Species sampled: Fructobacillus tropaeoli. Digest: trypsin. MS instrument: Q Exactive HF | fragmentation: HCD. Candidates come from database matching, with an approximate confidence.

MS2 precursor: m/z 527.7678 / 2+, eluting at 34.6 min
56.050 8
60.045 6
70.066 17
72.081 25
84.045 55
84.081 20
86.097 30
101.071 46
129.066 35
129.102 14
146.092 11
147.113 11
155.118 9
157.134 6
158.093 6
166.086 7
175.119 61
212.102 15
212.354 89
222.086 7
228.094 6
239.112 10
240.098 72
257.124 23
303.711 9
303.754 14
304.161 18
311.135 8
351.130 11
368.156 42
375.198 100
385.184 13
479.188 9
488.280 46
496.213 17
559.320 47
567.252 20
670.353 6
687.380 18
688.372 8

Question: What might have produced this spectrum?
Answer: (pyro)-QQQQAIAER, secure, 99%

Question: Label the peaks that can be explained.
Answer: 175.119 -> y1; 304.161 -> y2; 375.198 -> y3; 488.280 -> y4; 559.320 -> y5; 687.380 -> y6; 240.098 -> b2; 368.156 -> b3; 496.213 -> b4; 567.252 -> b5; 158.093 -> y1-NH3; 670.353 -> y6-NH3; 222.086 -> b2-H2O; 351.130 -> b3-NH3; 479.188 -> b4-NH3; 84.045 -> a1; 212.102 -> a2; 257.124 -> int QQ; 385.184 -> int QQQ; 86.097 -> imm. L/I; 101.071 -> imm. Q

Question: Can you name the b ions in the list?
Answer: b2, b3, b4 and b5.

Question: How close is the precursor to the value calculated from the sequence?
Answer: Referenced to the computed m/z of 527.7674, the error is +0.7 ppm.